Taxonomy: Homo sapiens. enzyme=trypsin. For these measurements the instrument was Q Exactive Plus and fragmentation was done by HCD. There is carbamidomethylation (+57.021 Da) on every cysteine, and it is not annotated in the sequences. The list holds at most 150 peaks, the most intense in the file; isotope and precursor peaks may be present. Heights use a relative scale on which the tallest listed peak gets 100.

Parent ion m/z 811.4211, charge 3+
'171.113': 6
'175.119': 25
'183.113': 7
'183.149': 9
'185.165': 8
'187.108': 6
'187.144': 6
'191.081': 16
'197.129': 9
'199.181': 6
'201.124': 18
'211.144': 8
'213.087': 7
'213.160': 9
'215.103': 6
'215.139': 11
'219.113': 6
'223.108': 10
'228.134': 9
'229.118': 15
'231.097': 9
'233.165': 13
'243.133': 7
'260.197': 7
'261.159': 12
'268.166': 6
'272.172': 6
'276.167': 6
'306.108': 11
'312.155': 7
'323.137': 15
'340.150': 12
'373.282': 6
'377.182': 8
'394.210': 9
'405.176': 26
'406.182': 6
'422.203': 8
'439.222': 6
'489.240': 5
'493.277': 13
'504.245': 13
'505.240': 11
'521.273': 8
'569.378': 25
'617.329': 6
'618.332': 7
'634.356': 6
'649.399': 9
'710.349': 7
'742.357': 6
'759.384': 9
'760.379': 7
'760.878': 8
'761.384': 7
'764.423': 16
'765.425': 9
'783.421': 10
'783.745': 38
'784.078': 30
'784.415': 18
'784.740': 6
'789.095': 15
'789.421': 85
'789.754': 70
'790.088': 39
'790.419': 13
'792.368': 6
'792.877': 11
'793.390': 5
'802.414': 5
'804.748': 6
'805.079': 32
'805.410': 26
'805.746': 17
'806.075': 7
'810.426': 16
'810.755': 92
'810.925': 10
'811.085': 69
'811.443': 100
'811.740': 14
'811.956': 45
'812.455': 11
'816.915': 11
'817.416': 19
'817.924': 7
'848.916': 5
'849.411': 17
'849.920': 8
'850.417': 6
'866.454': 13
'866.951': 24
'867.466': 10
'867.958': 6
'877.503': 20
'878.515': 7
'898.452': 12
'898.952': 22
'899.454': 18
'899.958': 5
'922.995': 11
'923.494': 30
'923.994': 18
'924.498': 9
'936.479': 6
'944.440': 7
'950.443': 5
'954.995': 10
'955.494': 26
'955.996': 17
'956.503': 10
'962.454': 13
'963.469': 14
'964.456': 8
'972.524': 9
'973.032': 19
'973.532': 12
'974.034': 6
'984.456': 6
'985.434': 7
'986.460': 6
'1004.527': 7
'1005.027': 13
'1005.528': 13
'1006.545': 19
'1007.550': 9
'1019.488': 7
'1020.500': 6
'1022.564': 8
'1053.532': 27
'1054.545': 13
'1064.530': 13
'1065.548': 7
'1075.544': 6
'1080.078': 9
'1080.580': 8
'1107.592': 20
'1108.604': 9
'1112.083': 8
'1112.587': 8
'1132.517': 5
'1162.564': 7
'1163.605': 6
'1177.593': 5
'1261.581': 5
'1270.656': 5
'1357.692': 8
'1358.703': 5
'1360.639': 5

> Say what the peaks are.
* 260.197 = y2
* 373.282 = y3
* 187.144 = y3²⁺
* 649.399 = y5
* 764.423 = y6
* 877.503 = y7
* 1006.545 = y8
* 1107.592 = y9
* 1270.656 = y10
* 1357.692 = y11
* 229.118 = b2
* 489.240 = b4
* 962.454 = b8
* 1075.544 = b9
* 1162.564 = b10
* 422.203 = b7-H2O²⁺
* 898.452 = b8-CH4SO
* 944.440 = b8-H2O
* 201.124 = a2
* 765.425 = y6+i
* 1007.550 = y8+i
* 1108.604 = y9+i
* 1358.703 = y11+i

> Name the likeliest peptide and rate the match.
IDIM[+15.9949]EKDTISYTELDFELIK (0.90)

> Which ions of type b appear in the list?
b2, b4, b8, b9 and b10.

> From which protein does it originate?
Olfactomedin-4 (OLFM4, Q6UX06), residues 141 to 160.